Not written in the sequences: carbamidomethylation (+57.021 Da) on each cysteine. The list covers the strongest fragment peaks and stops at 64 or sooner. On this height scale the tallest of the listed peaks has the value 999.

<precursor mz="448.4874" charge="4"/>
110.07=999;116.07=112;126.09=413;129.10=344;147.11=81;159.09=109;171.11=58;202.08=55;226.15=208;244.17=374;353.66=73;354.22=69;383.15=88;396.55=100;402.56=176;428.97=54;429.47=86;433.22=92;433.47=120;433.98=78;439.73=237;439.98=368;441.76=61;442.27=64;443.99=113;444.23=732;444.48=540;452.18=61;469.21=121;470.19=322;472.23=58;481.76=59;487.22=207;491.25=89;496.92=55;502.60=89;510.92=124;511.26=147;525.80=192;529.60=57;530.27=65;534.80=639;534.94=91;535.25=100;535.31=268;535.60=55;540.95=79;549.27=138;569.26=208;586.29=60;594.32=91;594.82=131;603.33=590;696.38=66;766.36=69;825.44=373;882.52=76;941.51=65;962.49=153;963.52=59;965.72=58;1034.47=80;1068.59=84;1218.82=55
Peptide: (ac)-KDNSVHWERPQKPK (99%)
Molecular formula: C79H123N25O23
Calculated mass: 1789.9224 Da
Precursor error: -1.0 ppm
Share of listed intensity explained: 64%
From protein: Alpha-2-macroglobulin (A2M, P01023)
Protein positions: 1177-1190
Order not shown by the fragments: E8-K12
Ions assigned: y1 (147.11), y2 (244.17), y7 (882.52), y7²⁺ (441.76), y8 (1068.59), y8²⁺ (534.80), y9²⁺ (603.33), y9³⁺ (402.56), y11²⁺ (696.38), y12³⁺ (502.60), y13³⁺ (540.95), b1 (171.11), b4 (487.22), y1-H2O (129.10), y2-H2O (226.15), y8-H2O²⁺ (525.80), y9-H2O²⁺ (594.32), b3-NH3 (383.15), b4-H2O (469.21), b4-NH3 (470.19), b5-NH3 (569.26), b6-NH3²⁺ (353.66), precursor-H2O⁴⁺ (443.99), precursor-NH3⁴⁺ (444.23), internal NS (202.08), internal PQK (354.22), internal WER (472.23), immonium H (110.07), immonium W (159.09), y7²⁺+i (442.27), precursor-NH3⁴⁺+i (444.48), y9-H2O²⁺+i (594.82)

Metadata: Biological source: Homo sapiens. Digestion of the proteins employed trypsin. Fragment ions were generated by HCD.